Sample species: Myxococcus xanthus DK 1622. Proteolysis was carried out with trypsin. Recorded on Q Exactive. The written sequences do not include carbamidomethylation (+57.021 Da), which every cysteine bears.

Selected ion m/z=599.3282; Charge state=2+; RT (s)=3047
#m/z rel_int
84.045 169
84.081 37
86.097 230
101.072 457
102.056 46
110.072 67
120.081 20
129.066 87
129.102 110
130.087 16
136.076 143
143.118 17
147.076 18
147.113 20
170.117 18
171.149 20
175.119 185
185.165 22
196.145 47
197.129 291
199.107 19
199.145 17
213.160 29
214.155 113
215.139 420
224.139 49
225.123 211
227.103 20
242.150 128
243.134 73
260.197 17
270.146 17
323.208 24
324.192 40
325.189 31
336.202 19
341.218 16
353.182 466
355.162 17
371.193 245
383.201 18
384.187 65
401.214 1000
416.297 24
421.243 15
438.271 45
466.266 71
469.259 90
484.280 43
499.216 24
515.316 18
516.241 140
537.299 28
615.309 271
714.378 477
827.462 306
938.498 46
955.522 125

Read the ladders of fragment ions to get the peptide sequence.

A neutral mass of 1196.642 Da follows from the precursor at m/z 599.3282 with charge 2+.

The y-ion series, read from the C-terminus, with a start of 19.018 (water plus a proton):
y1 175.119: +156.101 = R
y3 401.214: +226.095 = a gap consistent with E + P
y4 516.241: +115.027 = D
y5 615.309: +99.068 = V
y6 714.378: +99.069 = V
y7 827.462: +113.084 = L/I
y8 955.522: +128.060 = Q
Last y ion to whole peptide (MH+): 242.13 = a gap consistent with E + L/I, or K + N

For the b series, read from the N-terminus and start from a proton (1.007):
b2 243.134: +242.127 = a gap consistent with E + L/I, or K + N
b3 371.193: +128.059 = Q
b4 484.280: +113.087 = L/I

Putting the steps together: [gap 242.127]QLVVD[gap 226.095]R. This is not a full sequence. Mass does not tell L from I, so L stands for either.

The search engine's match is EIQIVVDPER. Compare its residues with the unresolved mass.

EI accounts for the 242.127 gap (calc. 242.127).
PE accounts for the 226.095 gap (calc. 226.095).
The whole peptide comes to 1196.640 Da, against 1196.642 measured.

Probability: 0.99
Matched peaks: {"immonium E-H2O": 84.05, "immonium L/I": 86.10, "immonium Q": 101.07, "a1": 102.06, "internal VV-CO": 171.15, "y1": 175.12, "internal IV-CO": 185.17, "internal PE-CO": 199.11, "internal VV": 199.15, "internal IV": 213.16, "internal IQ-CO": 214.16, "a2": 215.14, "b2-H2O": 225.12, "internal PE": 227.10, "internal IQ": 242.15, "b2": 243.13, "internal QIV": 341.22, "b3-H2O": 353.18, "b3": 371.19, "y3-H2O": 383.20, "y3-NH3": 384.19, "y3": 401.21, "b4-H2O": 466.27, "y8-H2O²⁺": 469.26, "b4": 484.28, "y4-NH3": 499.22, "y4": 516.24, "y5": 615.31, "y6": 714.38, "y7": 827.46, "y8-NH3": 938.50, "y8": 955.52}